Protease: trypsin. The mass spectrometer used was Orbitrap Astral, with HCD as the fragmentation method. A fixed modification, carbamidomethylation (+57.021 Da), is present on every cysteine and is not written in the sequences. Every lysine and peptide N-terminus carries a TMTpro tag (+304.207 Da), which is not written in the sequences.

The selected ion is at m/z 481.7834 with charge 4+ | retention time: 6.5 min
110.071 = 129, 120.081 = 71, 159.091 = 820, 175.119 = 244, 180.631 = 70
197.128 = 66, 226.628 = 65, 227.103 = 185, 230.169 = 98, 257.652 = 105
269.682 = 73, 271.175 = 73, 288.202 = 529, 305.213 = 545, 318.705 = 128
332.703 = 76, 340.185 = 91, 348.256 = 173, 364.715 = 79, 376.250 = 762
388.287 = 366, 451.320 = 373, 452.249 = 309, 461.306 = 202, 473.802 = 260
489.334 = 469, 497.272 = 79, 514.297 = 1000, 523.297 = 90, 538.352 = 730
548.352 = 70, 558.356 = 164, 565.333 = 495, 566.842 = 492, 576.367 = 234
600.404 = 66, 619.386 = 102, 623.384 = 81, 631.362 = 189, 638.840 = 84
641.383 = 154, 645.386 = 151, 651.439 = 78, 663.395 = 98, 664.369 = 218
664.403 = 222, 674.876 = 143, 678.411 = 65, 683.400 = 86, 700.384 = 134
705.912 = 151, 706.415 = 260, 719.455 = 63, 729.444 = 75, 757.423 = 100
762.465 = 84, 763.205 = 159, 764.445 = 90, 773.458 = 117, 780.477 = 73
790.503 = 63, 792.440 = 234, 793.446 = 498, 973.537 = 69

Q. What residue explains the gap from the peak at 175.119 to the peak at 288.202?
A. gap=113.083; residue=leucine or isoleucine (L/I); residue mass=113.084

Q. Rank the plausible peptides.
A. ALSSEWKPEIR [almost certain]

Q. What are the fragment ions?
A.
W immonium	159.091
y1	175.119
internal PE	227.103
y4^2+	257.652
y2-NH3	271.175
y2	288.202
whole tag	305.213
internal PEI	340.185
a1	348.256
b1	376.250
y5^2+	473.802
b2	489.334
y4-NH3	497.272
y4	514.297
b3-H2O	558.356
y6^2+	566.842
b3	576.367
internal WK	619.386
y7^2+	631.362
b4-H2O	645.386
b4	663.395
y8^2+	674.876
b7^2+	705.912
a5	764.445
b5	792.440

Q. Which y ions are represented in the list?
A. y1, y2, y4, y5, y6, y7 and y8.

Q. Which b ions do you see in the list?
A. b1, b2, b3, b4, b5 and b7.